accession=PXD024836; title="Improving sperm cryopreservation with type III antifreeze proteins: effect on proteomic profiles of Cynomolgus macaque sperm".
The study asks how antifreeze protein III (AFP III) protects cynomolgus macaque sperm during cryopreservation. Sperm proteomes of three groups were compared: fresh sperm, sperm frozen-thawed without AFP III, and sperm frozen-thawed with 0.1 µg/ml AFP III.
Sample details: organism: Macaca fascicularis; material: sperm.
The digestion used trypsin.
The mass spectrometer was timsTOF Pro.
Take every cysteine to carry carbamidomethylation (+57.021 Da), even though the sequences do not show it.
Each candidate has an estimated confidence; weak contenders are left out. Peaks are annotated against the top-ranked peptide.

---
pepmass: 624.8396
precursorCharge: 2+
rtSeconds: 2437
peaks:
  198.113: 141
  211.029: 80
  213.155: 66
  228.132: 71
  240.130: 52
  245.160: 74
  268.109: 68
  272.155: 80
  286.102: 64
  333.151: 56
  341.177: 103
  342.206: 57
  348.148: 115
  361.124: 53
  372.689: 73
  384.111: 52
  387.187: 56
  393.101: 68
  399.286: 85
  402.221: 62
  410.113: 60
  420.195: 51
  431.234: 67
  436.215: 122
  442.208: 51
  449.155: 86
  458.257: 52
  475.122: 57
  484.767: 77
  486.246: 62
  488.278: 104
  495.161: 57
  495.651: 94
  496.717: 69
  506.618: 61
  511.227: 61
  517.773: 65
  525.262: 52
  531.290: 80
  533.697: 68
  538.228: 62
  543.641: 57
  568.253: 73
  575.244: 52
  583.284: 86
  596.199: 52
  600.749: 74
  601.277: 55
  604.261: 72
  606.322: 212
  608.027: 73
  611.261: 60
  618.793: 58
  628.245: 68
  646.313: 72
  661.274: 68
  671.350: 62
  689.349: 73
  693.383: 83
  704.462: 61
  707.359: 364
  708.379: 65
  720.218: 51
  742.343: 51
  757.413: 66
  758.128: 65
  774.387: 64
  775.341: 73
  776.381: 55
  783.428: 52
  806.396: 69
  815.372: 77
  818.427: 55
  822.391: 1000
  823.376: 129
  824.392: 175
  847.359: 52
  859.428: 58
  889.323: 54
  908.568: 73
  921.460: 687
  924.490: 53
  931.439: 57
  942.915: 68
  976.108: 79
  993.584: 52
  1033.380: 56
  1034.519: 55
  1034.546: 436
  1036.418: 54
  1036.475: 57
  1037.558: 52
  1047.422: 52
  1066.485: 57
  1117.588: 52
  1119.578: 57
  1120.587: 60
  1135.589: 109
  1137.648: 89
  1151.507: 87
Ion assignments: 436.22: y4, 606.32: y6, 707.36: y7, 822.39: y8, 921.46: y9, 1034.55: y10, 517.77: y10²⁺, 1135.59: y11, 531.29: y5-H2O, 689.35: y7-H2O, 1117.59: y11-H2O, 228.13: internal-GIG, 272.16: internal-TGI
Candidate: LTIVDTGIGMTK, 0.50 / LTLVDTGIGMTK, 0.50
These differ only by I and L, which have the same mass.
Measured neutral mass: 1247.665 Da